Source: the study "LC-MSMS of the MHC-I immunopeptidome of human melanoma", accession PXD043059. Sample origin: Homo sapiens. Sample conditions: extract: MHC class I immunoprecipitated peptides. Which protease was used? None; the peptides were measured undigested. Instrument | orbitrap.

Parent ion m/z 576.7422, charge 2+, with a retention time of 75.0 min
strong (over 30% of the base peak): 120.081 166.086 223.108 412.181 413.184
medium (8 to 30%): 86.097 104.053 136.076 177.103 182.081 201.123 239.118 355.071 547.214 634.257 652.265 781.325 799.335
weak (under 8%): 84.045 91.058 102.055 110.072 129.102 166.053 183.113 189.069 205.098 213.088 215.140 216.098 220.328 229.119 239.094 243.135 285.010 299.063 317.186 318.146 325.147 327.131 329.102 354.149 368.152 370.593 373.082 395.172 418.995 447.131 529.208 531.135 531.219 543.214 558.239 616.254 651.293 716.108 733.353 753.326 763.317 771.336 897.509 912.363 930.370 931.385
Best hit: HTPDNSFMGF
Conf.: 99%
Modified residues: none; Chemical formula: C51H69N13O16S; Calculated mass: 1151.4706 Da; Share of listed intensity explained: 44%; Cleavages seen: 5 of 9; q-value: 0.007; From protein: Alpha-1,6-mannosylglycoprotein 6-beta-N-acetylglucosaminyltransferase B (MGAT5B, Q3V5L5); Residues: 432-441; Observed mass: 1151.470 Da
Interpreted peaks:
104.053 → immonium M
110.072 → immonium H
120.081 → immonium F
166.086 → y1+
189.069 → int(MG)
205.098 → y2-H2O+
213.088 → int(PD)
223.108 → y2+
239.118 → b2+
327.131 → int(PDN)
354.149 → y3+
634.257 → b6-H2O+
652.265 → b6+
781.325 → b7-H2O+
799.335 → b7+
912.363 → b8-H2O+
930.370 → b8+